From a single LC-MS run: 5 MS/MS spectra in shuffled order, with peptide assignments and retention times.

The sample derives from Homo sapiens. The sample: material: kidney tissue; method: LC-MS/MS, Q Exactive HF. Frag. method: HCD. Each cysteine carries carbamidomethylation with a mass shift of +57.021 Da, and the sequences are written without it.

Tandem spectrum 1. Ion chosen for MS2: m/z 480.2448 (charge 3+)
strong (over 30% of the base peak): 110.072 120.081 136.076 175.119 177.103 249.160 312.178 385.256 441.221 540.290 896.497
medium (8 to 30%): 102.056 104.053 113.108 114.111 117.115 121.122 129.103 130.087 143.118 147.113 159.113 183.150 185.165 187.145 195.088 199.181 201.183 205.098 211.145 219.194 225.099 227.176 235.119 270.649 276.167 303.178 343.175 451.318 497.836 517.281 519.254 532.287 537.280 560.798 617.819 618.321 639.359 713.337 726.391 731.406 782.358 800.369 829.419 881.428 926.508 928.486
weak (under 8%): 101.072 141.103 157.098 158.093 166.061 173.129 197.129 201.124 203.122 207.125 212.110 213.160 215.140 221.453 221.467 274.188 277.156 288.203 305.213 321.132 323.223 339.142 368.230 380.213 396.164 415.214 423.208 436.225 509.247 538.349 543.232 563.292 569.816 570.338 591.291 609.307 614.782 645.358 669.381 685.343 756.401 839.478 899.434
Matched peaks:
175.119  y(1)
312.178  y(2)
441.221  y(3)
540.290  y(4)
270.649  y(4)^2
639.359  y(5)
726.391  y(6)
839.478  y(7)
896.497  y(8)
517.281  y(9)^2
560.798  y(10)^2
617.819  y(11)^2
205.098  b(2)
543.232  b(5)
713.337  b(7)
800.369  b(8)
899.434  b(9)
158.093  y(1)-17
423.208  y(3)-18
212.110  y(3)-18^2
609.307  y(11)-17^2
782.358  b(8)-18
881.428  b(9)-18
177.103  a(2)
685.343  a(7)
173.129  internal LS-28
195.088  internal HG
201.124  internal LS
225.099  internal SH
321.132  internal NSH-18
339.142  internal NSH
396.164  internal NSHG
102.056  Imm-E
110.072  Imm-H
120.081  Imm-F
618.321  y(11)^2 M+1
Peptide: GFNSHGLSVVEHR - 0.99
Probably co-isolated: YLPHGLGEGQPLR, 3+, precursor 479.59. Ions: b(2) 277.156, y(2) 288.203, y(3) 385.256, y(5) 570.338, y(7) 756.401, y(9) 926.508
Recorded at 44.6 min

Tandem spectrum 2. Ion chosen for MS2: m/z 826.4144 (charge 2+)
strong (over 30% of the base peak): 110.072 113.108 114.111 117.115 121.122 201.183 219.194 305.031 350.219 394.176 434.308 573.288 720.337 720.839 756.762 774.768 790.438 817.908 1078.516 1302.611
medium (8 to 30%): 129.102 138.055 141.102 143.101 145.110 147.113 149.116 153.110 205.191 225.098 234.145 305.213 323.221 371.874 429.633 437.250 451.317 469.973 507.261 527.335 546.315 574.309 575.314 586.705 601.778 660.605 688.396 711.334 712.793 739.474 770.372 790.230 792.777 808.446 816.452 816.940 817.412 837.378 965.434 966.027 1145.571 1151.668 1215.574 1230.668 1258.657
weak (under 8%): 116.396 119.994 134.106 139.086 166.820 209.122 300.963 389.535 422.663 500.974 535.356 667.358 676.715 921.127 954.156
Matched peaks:
147.113  y(1)
234.145  y(2)
394.176  y(3)
507.261  y(4)
837.378  y(7)
965.434  y(8)
1078.516  y(9)
1215.574  y(10)
1302.611  y(11)
720.337  y(12)^2
350.219  b(3)
437.250  b(4)
574.309  b(5)
1145.571  b(10)
573.288  b(10)^2
1258.657  b(11)
129.102  y(1)-18
711.334  y(12)-18^2
546.315  a(5)
817.412  parent-18^2
817.908  parent-17^2
110.072  Imm-H
720.839  y(12)^2 M+1
Peptide: LVHSHIQSNELCSK - 0.99
Recorded at 26.8 min

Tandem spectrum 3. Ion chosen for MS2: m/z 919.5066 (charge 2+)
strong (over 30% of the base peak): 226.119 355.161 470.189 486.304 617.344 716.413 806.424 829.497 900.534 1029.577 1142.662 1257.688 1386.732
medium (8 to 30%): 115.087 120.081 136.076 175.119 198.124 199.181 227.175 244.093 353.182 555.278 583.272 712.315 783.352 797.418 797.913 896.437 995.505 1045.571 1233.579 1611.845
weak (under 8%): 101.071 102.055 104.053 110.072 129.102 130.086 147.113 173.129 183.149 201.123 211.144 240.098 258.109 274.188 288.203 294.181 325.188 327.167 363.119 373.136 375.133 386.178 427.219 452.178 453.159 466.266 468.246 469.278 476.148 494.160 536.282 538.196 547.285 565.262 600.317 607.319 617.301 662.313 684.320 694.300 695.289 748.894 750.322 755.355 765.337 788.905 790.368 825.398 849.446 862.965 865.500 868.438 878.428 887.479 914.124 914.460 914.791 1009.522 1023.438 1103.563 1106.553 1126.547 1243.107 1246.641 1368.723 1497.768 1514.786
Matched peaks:
175.119  y(1)
288.203  y(2)
486.304  y(4)
617.344  y(5)
716.413  y(6)
829.497  y(7)
900.534  y(8)
1029.577  y(9)
1142.662  y(10)
1257.688  y(11)
1386.732  y(12)
1514.786  y(13)
1611.845  y(14)
806.424  y(14)^2
862.965  y(15)^2
227.175  b(2)
1009.522  b(9)
469.278  y(4)-17
600.317  y(5)-17
1368.723  y(12)-18
1497.768  y(13)-17
748.894  y(13)-18^2
797.418  y(14)-18^2
797.913  y(14)-17^2
199.181  a(2)
183.149  internal LP-28
198.124  internal PQ-28
211.144  internal LP
226.119  internal PQ
240.098  internal QE-18
258.109  internal QE
355.161  internal PQE
373.136  internal QED
468.246  internal LPQE
470.189  internal PQED
583.272  internal PQEDL
712.315  internal PQEDLE
101.071  Imm-Q
102.055  Imm-E
104.053  Imm-M
Peptide: LLPQEDLEALVMPTLR - 0.99
Recorded at 99.7 min

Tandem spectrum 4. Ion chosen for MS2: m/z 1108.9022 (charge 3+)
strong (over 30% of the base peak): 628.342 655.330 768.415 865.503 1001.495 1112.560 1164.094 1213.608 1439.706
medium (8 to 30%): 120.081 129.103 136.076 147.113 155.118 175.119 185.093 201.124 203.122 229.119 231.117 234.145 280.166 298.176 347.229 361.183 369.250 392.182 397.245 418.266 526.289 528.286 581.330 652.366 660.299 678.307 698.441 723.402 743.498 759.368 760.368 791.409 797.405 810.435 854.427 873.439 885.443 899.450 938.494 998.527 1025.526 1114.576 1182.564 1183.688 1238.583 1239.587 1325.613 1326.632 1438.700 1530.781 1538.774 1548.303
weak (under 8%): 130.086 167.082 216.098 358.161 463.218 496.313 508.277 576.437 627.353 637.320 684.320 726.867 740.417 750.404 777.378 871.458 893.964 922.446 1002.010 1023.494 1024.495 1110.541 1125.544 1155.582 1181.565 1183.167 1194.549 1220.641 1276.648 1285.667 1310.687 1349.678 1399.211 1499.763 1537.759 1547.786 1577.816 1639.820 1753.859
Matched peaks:
147.113  y(1)
234.145  y(2)
347.229  y(3)
418.266  y(4)
581.330  y(5)
652.366  y(6)
723.402  y(7)
810.435  y(8)
938.494  y(9)
1025.526  y(10)
1112.560  y(11)
1213.608  y(12)
1530.781  y(15)
1164.094  y(22)^2
1220.641  y(23)^2
1349.678  y(25)^2
1399.211  y(26)^2
1547.786  y(29)^2
231.117  b(2)
528.286  b(5)
627.353  b(6)
885.443  b(8)
998.527  b(9)
129.103  y(1)-18
130.086  y(1)-17
201.124  y(4)-17^2
655.330  y(13)-17^2
1155.582  y(22)-17^2
1276.648  y(24)-17^2
1537.759  b(29)-17^2
203.122  a(2)
280.166  internal PSL-18
298.176  internal PSL
358.161  internal VEE
397.245  internal PSLV
526.289  internal PSLVE
684.320  internal PLDKDD
120.081  Imm-F
136.076  Imm-Y
Peptide: VMPSLVEEIPLDKDDLGFITSSQSAAYAISK - 0.99
Recorded at 99.3 min

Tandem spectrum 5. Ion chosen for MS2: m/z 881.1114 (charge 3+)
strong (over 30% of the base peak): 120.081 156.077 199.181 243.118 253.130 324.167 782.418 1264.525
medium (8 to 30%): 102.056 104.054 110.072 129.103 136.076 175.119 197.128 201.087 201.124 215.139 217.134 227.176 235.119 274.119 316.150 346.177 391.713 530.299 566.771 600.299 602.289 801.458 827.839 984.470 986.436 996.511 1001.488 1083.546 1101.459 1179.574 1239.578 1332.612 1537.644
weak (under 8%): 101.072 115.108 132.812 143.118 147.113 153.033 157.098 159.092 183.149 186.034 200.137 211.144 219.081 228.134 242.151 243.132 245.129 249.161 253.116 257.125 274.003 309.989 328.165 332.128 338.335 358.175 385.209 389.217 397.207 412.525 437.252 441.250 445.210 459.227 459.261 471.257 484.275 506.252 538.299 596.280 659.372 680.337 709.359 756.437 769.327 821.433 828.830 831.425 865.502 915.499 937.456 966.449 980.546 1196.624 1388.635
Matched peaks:
156.077  y(1)
253.130  y(2)
324.167  y(3)
437.252  y(4)
538.299  y(5)
782.418  y(7)
391.713  y(7)^2
441.250  y(8)^2
996.511  y(9)
1083.546  y(10)
1196.624  y(11)
257.125  b(3)
358.175  b(4)
471.257  b(5)
600.299  b(6)
1001.488  b(10)
1332.612  b(13)
235.119  y(2)-18
984.470  b(10)-17
101.072  a(2)
316.150  internal LSD
328.165  internal PFT-18
332.128  internal MAE
346.177  internal PFT
445.210  internal LMAE
459.227  internal DVPF
459.261  internal PFTL
530.299  internal PFTLA
102.056  Imm-E
104.054  Imm-M
110.072  Imm-H
120.081  Imm-F
Peptide: AGQTLENSSLMAELLSDVPFTLAPH - 0.99
Recorded at 107.2 min